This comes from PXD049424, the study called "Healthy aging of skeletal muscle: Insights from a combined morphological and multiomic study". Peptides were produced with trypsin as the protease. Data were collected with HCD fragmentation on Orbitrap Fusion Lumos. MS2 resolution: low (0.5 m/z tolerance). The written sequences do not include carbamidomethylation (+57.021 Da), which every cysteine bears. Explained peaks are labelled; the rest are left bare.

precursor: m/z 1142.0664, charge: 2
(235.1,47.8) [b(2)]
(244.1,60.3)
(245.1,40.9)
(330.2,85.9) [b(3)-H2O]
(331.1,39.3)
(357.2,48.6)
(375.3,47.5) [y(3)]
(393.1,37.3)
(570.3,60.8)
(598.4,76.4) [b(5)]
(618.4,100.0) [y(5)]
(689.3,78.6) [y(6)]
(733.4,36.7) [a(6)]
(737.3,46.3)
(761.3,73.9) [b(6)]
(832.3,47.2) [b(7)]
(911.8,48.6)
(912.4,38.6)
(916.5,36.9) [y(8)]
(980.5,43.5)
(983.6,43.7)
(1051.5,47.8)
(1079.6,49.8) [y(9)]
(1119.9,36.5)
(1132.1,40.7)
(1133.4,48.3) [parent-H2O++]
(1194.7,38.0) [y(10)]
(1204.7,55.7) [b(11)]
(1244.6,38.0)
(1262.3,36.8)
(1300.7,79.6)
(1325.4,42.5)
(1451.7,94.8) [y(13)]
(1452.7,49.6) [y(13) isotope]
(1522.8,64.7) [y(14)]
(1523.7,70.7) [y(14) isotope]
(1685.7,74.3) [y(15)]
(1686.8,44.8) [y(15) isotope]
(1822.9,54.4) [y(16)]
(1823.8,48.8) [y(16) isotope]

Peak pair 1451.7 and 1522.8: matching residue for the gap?
The residue matching the gap of 71.1 is alanine (A), residue mass 71.0.

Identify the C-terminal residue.
It is lysine (K).

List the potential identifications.
1) FSLIHYAGTVDYNIAGWLDK, probable

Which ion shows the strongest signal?
m/z 618.4, ion y(5), the last 5 residues (GWLDK), charge 1+.